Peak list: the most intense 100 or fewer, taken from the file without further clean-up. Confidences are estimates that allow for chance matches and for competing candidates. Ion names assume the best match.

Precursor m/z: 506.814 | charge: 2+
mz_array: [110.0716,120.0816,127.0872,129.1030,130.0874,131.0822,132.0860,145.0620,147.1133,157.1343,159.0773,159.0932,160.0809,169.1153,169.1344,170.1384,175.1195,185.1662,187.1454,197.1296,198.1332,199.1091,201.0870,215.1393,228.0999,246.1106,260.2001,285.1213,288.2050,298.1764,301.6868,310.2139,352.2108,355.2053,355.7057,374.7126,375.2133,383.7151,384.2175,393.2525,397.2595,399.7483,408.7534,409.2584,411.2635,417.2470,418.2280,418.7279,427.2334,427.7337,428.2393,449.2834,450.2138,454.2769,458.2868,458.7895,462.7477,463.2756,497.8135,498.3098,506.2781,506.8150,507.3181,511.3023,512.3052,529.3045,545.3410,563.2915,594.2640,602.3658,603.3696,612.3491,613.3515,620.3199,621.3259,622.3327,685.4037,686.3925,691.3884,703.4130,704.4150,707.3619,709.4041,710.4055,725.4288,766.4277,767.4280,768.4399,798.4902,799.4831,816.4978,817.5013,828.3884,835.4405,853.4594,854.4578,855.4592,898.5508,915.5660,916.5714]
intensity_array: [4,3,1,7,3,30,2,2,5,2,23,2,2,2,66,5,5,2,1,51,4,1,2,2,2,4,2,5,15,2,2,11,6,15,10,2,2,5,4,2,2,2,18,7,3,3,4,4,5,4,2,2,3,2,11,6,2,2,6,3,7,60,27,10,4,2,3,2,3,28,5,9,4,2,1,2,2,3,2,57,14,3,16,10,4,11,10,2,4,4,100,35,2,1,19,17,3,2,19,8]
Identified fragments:
175.12 → y1
288.21 → y2
417.25 → y3
545.34 → y4
602.37 → y5
301.69 → y5++
703.41 → y6
352.21 → y6++
816.50 → y7
408.75 → y7++
915.57 → y8
458.29 → y8++
197.13 → b2
310.21 → b3
411.26 → b4
725.43 → b7
685.40 → y6-H2O
686.39 → y6-NH3
798.49 → y7-H2O
399.75 → y7-H2O++
449.28 → y8-H2O++
393.25 → b4-H2O
169.13 → a2
497.81 → precursor-H2O++
506.82 → precursor++
131.08 → internal-TG-CO
159.08 → internal-TG
187.15 → internal-LT-CO
215.14 → internal-LT
132.09 → internal-TG-CO 13C
160.08 → internal-TG 13C
170.14 → a2 13C
198.13 → b2 13C
409.26 → y7++ 13C
458.79 → y8++ 13C
507.32 → precursor++ 13C
603.37 → y5 13C
704.42 → y6 13C
817.50 → y7 13C
916.57 → y8 13C
Call: PVLTGKELR - 99%
Elemental formula: C45H81N13O13
Calculated mass: 1011.6077 Da
Explained intensity: 71%
Cleavages seen: 8 of 8
Protein: Hydrogenase iron-sulfur subunit (C3Y92_00570, A0A4P6HF81)
Residues: 2-10
Observed mass: 1011.613 Da
Order taken from the database: none

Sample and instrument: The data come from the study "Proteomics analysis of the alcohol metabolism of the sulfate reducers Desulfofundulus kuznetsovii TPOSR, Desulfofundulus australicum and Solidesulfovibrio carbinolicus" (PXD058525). Conditions of this sample: material: cells; genotype: wild type; treatment: electron donor: methanol; dose: 20 mM; medium: sulfate basal medium with cobalt and vitamin B12; time: mid-exponential phase. Digestion protease: trypsin. Note that the data were acquired on Orbitrap Exploris 480 with HCD fragmentation.